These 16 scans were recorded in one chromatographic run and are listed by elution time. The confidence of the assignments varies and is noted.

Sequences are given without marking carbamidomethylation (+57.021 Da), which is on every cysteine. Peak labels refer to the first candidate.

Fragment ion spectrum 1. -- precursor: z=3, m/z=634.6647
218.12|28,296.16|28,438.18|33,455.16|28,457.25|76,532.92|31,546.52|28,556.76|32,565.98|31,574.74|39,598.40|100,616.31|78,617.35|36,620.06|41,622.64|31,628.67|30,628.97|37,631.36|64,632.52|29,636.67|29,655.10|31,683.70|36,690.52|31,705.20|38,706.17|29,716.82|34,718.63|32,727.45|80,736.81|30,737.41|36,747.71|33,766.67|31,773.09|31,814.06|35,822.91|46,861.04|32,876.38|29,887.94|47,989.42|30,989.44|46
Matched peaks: 438.18 -> b8++ | 598.40 -> y5 | 616.31 -> b6 | 617.35 -> b6 13C | 628.97 -> precursor-H2O+++ | 727.45 -> y6 | 822.91 -> y14++ | 887.94 -> y15++ | 989.44 -> b9
Call: KESGTLEEDWEILKPK
Estimated probability: 0.90
Mods: none | Chemical formula: C85H136N20O29 | Precursor mass error: -3.1 ppm | Explained intensity: 32% | Backbone bonds with an ion: 7 of 15 | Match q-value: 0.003 | Protein: Calreticulin (Q9ZNY3) | Precursor neutral mass: 1900.972 Da

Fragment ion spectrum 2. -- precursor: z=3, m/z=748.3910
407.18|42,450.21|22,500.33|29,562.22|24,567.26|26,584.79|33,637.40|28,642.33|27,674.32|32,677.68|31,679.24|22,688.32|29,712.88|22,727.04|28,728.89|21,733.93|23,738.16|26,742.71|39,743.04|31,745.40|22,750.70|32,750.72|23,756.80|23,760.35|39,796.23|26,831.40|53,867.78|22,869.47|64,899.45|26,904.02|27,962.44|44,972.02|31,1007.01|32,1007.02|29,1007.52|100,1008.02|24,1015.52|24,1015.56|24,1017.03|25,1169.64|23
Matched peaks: 567.26 -> b11++ | 584.79 -> y11++ | 642.33 -> y6 | 688.32 -> b13++ | 760.35 -> b7 | 831.40 -> b8 | 869.47 -> y8 | 962.44 -> b9
Call: NGRLAM[Oxidation]TAMLGLEVQSHITGK
Estimated probability: 0.45
Alternative assignments: NGRLAM[Oxidation]TAMLGLEVQSHLTGK - 0.45
Precursor neutral mass: 2242.151 Da

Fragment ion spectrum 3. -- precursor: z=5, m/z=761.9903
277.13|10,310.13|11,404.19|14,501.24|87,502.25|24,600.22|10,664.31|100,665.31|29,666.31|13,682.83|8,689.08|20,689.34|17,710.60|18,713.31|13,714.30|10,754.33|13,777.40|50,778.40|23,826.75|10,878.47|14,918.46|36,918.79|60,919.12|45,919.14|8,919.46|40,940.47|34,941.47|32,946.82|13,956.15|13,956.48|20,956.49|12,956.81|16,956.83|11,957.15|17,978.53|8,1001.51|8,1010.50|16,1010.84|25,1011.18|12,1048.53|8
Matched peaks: 404.19 -> y4 | 501.24 -> y5 | 502.25 -> y5 13C | 664.31 -> y6 | 665.31 -> y6 13C | 777.40 -> y7 | 778.40 -> y7 13C | 918.79 -> b26+++ | 919.46 -> b18-H2O++ | 940.47 -> y8 | 956.48 -> b27+++ | 1010.84 -> b28+++ | 1048.53 -> b10-NH3
Call: AGSKPYAARYVGSM[Oxidation]VSDVHRTILYGGIYLYPADAK
Estimated probability: 0.90
Mods: oxidation on M14 | Chemical formula: C173H265N45O50S | Precursor mass error: -3.8 ppm | Explained intensity: 55% | Backbone bonds with an ion: 6 of 34 | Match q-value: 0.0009 | Precursor neutral mass: 3804.915 Da

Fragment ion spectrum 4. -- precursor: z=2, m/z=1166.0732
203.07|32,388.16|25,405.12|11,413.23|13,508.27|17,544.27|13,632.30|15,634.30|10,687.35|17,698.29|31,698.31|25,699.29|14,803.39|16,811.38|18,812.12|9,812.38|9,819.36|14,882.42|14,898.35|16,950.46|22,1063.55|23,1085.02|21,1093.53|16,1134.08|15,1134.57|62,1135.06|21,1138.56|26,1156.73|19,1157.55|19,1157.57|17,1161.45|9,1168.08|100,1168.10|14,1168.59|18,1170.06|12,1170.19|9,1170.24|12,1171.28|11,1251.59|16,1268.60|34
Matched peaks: 413.23 -> b3 | 544.27 -> b4 | 698.29 -> y5 | 803.39 -> b7 | 811.38 -> y6 | 882.42 -> y7 | 950.46 -> b8 | 1063.55 -> b9 | 1251.59 -> y11-NH3 | 1268.60 -> y11
Call: GLK[GG]MSATFIGNNTAIQEM[Oxidation]FK
Estimated probability: 0.90
Mods: a diglycine remnant of ubiquitin on K3 and oxidation on M18 | Chemical formula: C101H163N27O32S2 | Precursor mass error: -3.4 ppm | Explained intensity: 25% | Backbone bonds with an ion: 8 of 19 | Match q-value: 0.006 | Precursor neutral mass: 2330.132 Da

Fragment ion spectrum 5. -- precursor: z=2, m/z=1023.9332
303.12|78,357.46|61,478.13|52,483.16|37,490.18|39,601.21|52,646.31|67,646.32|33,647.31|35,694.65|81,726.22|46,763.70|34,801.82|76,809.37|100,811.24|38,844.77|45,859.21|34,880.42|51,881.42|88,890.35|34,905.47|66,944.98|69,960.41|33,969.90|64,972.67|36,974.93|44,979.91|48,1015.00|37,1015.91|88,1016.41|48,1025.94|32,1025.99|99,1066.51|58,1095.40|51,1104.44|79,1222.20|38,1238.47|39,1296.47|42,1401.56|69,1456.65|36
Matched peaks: 490.18 -> b4 | 646.31 -> y5 | 809.37 -> y6 | 880.42 -> y7 | 1015.00 -> precursor-H2O++ | 1066.51 -> y8 | 1238.47 -> b10 | 1401.56 -> b11 | 1456.65 -> y11
Call: M[Oxidation]NLDTDM[Oxidation]QWAYWDGLR
Estimated probability: 0.90
Mods: oxidation on M1 and oxidation on M7 | Chemical formula: C89H127N23O29S2 | Precursor mass error: -4.5 ppm | Explained intensity: 23% | Backbone bonds with an ion: 6 of 15 | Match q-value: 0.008 | Protein: fructose-bisphosphate aldolase (alc, Q42729) | Precursor neutral mass: 2045.852 Da

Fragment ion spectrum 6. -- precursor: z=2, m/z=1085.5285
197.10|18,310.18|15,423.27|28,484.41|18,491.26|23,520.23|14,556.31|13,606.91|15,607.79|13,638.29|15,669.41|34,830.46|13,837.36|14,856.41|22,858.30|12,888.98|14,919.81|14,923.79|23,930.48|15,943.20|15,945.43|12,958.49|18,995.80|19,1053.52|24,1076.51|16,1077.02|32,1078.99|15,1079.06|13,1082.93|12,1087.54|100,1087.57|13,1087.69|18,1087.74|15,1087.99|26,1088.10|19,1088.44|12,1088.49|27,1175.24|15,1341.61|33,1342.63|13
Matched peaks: 310.18 -> b3 | 423.27 -> b4 | 491.26 -> y5 | 606.91 -> y11++ | 638.29 -> y6 | 669.41 -> b6 | 856.41 -> y8 | 930.48 -> a8 | 958.49 -> b8 | 1076.51 -> precursor-H2O++ | 1341.61 -> y12 | 1342.63 -> y12 13C
Call: LPVIFVCENNQFAM[Oxidation]GTSVK
Estimated probability: 0.90
Mods: oxidation on M14 | Chemical formula: C96H152N24O29S2 | Precursor mass error: -8.0 ppm | Explained intensity: 31% | Backbone bonds with an ion: 8 of 18 | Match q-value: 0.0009 | Protein: Pyruvate dehydrogenase E1 component subunit alpha (pdh, Q6KCM1) | Precursor neutral mass: 2169.042 Da

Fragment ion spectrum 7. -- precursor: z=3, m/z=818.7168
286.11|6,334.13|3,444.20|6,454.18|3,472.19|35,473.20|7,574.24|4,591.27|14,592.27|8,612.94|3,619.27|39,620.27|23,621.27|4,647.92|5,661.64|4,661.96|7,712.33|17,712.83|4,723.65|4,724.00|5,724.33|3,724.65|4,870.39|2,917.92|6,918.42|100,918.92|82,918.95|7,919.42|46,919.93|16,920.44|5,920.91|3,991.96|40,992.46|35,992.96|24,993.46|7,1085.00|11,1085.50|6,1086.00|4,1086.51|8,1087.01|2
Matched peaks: 286.11 -> b3 | 444.20 -> a4 | 454.18 -> b4-H2O | 472.19 -> b4 | 473.20 -> b4 13C | 591.27 -> a5 | 619.27 -> b5 | 712.33 -> y13++ | 918.42 -> y17++ | 991.96 -> y18++ | 1085.00 -> y19++
Call: DGLWFPDAEPPAHLTGEYPADR
Estimated probability: 0.90
Mods: none | Chemical formula: C112H156N28O35 | Precursor mass error: -0.1 ppm | Explained intensity: 45% | Backbone bonds with an ion: 4 of 21 | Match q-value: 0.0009 | Protein: Chloroplast light-harvesting complex I protein (Lhca4, A8HPC1) | Precursor neutral mass: 2453.129 Da

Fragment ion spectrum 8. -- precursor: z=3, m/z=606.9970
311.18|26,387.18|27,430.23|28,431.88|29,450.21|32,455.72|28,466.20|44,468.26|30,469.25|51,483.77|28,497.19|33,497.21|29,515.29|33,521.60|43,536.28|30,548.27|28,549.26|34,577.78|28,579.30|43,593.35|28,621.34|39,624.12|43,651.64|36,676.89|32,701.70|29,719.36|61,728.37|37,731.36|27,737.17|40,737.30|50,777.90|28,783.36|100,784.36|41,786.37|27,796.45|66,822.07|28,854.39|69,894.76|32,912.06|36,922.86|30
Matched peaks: 466.20 -> y4 | 469.25 -> b5 | 483.77 -> b11++ | 548.27 -> y11++ | 579.30 -> y5 | 728.37 -> b16++ | 783.36 -> y7 | 784.36 -> y7 13C | 854.39 -> y8
Call: ALNVAVVGAGLAGM[Oxidation]ITAM[Oxidation]K
Estimated probability: 0.90
Mods: oxidation on M14 and oxidation on M18 | Chemical formula: C78H139N21O24S2 | Precursor mass error: -2.8 ppm | Explained intensity: 29% | Backbone bonds with an ion: 7 of 18 | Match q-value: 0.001 | Protein: Zeta-carotene desaturase, chloroplastic/chromoplastic (crtQ, A0A455R611) | Precursor neutral mass: 1817.969 Da

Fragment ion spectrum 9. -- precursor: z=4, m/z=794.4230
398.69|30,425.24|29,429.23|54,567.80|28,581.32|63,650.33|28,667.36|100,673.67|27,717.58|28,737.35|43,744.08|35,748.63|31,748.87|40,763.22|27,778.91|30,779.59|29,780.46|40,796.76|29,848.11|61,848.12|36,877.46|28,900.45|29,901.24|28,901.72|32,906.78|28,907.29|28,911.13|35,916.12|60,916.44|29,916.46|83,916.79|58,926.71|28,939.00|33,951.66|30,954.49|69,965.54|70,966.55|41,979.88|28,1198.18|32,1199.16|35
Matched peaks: 425.24 -> y3 | 429.23 -> b4 | 581.32 -> y10++ | 650.33 -> y5-NH3 | 667.36 -> y5 | 779.59 -> b14++ | 780.46 -> y6 | 848.11 -> y23+++ | 877.46 -> y7-NH3 | 916.46 -> y25+++ | 965.54 -> y8 | 966.55 -> y8 13C | 1198.18 -> y22++ or b23++
Call: LAMIGM[Oxidation]FGLEVQNHVTAQGPVANLIEHLR
Estimated probability: 0.50
Alternative assignments: LAM[Oxidation]IGMFGLEVQNHVTAQGPVANLIEHLR - 0.40
Precursor neutral mass: 3173.663 Da

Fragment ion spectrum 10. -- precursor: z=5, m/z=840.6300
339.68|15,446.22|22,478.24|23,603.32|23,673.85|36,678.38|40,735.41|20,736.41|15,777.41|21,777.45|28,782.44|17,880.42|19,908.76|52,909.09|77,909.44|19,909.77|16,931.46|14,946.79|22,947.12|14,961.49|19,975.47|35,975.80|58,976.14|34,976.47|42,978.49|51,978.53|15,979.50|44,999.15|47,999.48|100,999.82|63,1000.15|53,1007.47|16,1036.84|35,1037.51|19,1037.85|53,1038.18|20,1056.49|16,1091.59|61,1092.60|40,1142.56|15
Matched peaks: 339.68 -> y6++ | 446.22 -> b8++ | 478.24 -> b4 | 603.32 -> b11++ | 678.38 -> y6 | 735.41 -> y7 | 777.45 -> b6 | 909.09 -> y23+++ | 946.79 -> y24+++ | 975.80 -> y25+++ | 978.49 -> b9 | 999.48 -> y26+++ | 1036.84 -> y27+++ | 1091.59 -> b10 | 1092.60 -> b10 13C
Call: KYSVWIGGSILASLSTFQSM[Oxidation]WIKKEEYDEAGPGIVHR
Estimated probability: 0.90
Mods: oxidation on M20 | Chemical formula: C192H292N48O56S | Precursor mass error: -1.5 ppm | Explained intensity: 46% | Backbone bonds with an ion: 11 of 36 | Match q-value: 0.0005 | Protein: Actin (O65204) | Precursor neutral mass: 4198.114 Da

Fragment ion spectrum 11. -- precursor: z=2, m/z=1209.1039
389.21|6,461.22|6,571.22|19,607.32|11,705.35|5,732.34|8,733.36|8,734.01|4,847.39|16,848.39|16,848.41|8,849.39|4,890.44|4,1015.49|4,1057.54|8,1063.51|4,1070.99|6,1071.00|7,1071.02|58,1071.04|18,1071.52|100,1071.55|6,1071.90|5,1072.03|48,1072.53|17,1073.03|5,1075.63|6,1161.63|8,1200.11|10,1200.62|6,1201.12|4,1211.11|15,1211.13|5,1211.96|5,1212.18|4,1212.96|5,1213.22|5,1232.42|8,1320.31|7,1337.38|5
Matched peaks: 389.21 -> y3 | 607.32 -> y5 | 732.34 -> b7 | 847.39 -> b8 | 890.44 -> y8 | 1057.54 -> b10 | 1071.52 -> y21++ | 1200.11 -> precursor-H2O++
Call: LYPGGPFDPLGLANDPDAFAELK
Estimated probability: 0.90
Mods: none | Chemical formula: C113H165N25O34 | Precursor mass error: -0.8 ppm | Explained intensity: 33% | Backbone bonds with an ion: 7 of 22 | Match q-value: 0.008 | Protein: Chlorophyll a/b binding protein (LHCPII, Q39726) | Precursor neutral mass: 2416.193 Da

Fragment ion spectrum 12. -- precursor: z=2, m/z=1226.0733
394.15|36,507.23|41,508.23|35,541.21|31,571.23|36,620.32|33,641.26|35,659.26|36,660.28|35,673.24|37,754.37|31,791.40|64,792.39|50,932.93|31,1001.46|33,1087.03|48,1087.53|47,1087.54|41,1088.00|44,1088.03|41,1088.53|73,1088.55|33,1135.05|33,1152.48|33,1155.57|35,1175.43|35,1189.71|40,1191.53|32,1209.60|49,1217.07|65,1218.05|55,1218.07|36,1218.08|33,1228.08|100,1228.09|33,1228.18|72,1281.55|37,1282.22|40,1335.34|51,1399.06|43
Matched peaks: 394.15 -> y3 | 507.23 -> y4 | 541.21 -> b5-NH3 | 620.32 -> y5 | 641.26 -> b6-H2O | 659.26 -> b6 | 754.37 -> b7-H2O | 791.40 -> y7 | 1217.07 -> precursor-H2O++
Call: SIDNQTLYDTFSQFGNILSCK
Estimated probability: 0.90
Mods: only the fixed ones | Chemical formula: C107H163N27O37S | Precursor mass error: -4.2 ppm | Explained intensity: 22% | Backbone bonds with an ion: 5 of 20 | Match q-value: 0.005 | Precursor neutral mass: 2450.132 Da

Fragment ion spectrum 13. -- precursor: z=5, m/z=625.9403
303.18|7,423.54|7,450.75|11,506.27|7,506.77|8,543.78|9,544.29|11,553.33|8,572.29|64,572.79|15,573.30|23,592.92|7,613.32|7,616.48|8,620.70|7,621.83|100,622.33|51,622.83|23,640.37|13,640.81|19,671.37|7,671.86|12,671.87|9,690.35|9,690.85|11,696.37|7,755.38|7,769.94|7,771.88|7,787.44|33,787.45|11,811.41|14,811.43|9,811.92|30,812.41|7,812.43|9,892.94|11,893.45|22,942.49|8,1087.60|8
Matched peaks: 303.18 -> y2 | 450.75 -> y7++ | 543.78 -> y9++ | 553.33 -> y4 | 572.29 -> y10++ | 621.83 -> y11++ | 640.37 -> y5 | 640.81 -> b10++ | 671.37 -> y12++ | 690.85 -> b11++ | 787.44 -> y6 | 811.92 -> b13++ | 893.45 -> b14++ | 942.49 -> b15++
Call: TFQDDKRLYIVLEYVVGGELFSHLRK
Estimated probability: 0.90
Mods: none | Chemical formula: C145H225N37O40 | Precursor mass error: -1.9 ppm | Explained intensity: 53% | Backbone bonds with an ion: 12 of 25 | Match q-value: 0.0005 | Protein: cAMP-dependent protein kinase catalytic subunit (EPK2, Q9SXP9) | Precursor neutral mass: 3124.665 Da

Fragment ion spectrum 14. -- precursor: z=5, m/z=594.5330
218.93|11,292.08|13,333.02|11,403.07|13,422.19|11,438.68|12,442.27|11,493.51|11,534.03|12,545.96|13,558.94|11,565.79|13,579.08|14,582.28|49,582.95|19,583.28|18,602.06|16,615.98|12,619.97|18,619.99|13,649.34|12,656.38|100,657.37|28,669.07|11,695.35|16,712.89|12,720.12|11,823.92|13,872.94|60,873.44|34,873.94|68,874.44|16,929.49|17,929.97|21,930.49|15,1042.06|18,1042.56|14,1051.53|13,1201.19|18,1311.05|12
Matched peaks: 558.94 -> b14+++ | 582.28 -> b15+++ | 656.38 -> y6 | 657.37 -> y6 13C | 872.94 -> b15++ | 929.97 -> b16++ | 1042.06 -> b19-H2O++ | 1051.53 -> b19++ or y20-H2O++
Call: MRVSEVFHARLSM[Oxidation]LAIVGSIVPELLGK
Estimated probability: 0.45
Alternative assignments: M[Oxidation]RVSEVFHARLSMLAIVGSIVPELLGK - 0.15
Precursor neutral mass: 2967.629 Da

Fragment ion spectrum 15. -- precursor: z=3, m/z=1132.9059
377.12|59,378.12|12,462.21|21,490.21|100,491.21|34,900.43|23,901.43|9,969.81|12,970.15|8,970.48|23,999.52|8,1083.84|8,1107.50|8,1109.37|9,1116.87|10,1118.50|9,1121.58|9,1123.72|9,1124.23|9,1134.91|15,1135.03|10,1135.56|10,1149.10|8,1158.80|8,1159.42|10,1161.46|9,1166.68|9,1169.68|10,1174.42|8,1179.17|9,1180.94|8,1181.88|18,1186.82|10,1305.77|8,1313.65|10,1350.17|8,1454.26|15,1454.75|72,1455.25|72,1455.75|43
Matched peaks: 377.12 -> b3 | 378.12 -> b3 13C | 462.21 -> a4 or y8++ | 490.21 -> b4 | 491.21 -> b4 13C | 900.43 -> b8 | 901.43 -> b8 13C | 969.81 -> y27+++ | 999.52 -> b18++ | 1107.50 -> b20-H2O++ | 1116.87 -> b20++ | 1180.94 -> b21++ | 1313.65 -> y24++ | 1454.26 -> y27++
Call: NFDIPIAEPVWFKAGAQIFSEGGLDYLGDAR
Estimated probability: 0.90
Mods: none | Chemical formula: C158H230N38O46 | Precursor mass error: +3.9 ppm | Explained intensity: 44% | Backbone bonds with an ion: 7 of 30 | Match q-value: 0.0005 | Precursor neutral mass: 3395.696 Da

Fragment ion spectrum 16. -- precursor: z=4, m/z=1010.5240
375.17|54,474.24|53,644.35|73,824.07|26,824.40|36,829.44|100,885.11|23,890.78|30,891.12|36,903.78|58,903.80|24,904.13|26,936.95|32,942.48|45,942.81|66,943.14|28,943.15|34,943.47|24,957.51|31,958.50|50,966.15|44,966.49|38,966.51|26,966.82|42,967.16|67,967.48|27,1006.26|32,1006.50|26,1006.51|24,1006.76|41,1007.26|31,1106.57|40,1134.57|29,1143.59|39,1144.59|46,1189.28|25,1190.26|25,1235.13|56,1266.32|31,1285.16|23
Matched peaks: 375.17 -> y3 | 474.24 -> y4 | 644.35 -> y6 | 824.07 -> b22+++ | 829.44 -> y8 | 890.78 -> b24+++ | 942.81 -> b26+++ | 957.51 -> y9 | 966.15 -> b27+++ | 1006.26 -> precursor-H2O++++ | 1106.57 -> b19++ | 1143.59 -> y10 | 1189.28 -> b33+++ | 1235.13 -> b22++
Call: ECELIHGRWAM[Oxidation]LFVLGALVGEAVTGVAWQNAGLVEAR
Estimated probability: 0.90
Mods: oxidation on M11 | Chemical formula: C181H284N50O51S2 | Precursor mass error: +1.5 ppm | Explained intensity: 43% | Backbone bonds with an ion: 10 of 36 | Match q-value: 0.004 | Protein: Chloroplast light-harvesting protein CP29 Lhcb4 (A4QPH7) | Precursor neutral mass: 4038.067 Da

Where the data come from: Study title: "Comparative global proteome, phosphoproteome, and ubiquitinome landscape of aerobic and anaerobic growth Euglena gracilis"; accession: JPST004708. The sample was sourced from Euglena gracilis. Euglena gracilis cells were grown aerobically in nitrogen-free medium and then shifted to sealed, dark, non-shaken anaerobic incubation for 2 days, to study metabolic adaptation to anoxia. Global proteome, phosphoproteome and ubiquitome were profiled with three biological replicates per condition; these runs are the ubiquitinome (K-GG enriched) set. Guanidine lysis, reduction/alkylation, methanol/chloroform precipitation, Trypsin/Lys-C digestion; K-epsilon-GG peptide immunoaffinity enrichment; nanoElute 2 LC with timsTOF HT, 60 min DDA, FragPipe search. Experimental condition: strain: NIES-48; material: cells; treatment: anaerobic (sealed, dark, no shaking, 2 days); medium: nitrogen-free modified Cramer-Myers medium pH 3.5; extract: K-epsilon-GG ubiquitin remnant peptide enrichment; method: timsTOF HT, 60 min gradient, DDA. Protein cleavage by trypsin. Fragment tolerance: 0.5 m/z.